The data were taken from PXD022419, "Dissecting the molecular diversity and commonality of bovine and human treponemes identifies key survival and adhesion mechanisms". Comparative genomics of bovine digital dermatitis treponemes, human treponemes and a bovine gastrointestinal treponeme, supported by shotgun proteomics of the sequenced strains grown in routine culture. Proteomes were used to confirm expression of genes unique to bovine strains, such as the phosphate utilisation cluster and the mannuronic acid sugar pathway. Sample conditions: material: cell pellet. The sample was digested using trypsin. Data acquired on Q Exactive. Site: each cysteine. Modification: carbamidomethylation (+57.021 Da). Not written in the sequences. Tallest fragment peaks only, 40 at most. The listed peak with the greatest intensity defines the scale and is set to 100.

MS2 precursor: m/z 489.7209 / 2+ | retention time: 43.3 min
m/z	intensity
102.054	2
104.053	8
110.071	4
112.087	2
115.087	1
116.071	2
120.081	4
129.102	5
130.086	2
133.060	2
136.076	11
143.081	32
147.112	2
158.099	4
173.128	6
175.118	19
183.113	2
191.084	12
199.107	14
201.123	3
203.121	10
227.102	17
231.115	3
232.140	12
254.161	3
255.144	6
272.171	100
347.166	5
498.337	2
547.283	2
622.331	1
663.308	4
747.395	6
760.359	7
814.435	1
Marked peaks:
| m/z | ion |
|---|---|
| 175.118 | y1+ +R |
| 272.171 | y2+ +P |
| 663.308 | y5+ +EFD |
| 760.359 | y6+ +P |
| 254.161 | y2-H2O+ |
| 255.144 | y2-NH3+ |
| 191.084 | a2+ |
| 199.107 | int(PE-CO) |
| 227.102 | int(PE) |
| 102.054 | imm E |
| 104.053 | imm M |
| 112.087 | imm R-NH3 |
| 120.081 | imm F |
Peptide call: SMPEFDPR [high]
Modified residues: none | Calculated mass: 977.4277 Da | Error: -0.4 ppm | Precursor neutral mass: 977.427 Da | Residues the ladder does not order: S1-M2, E4-D6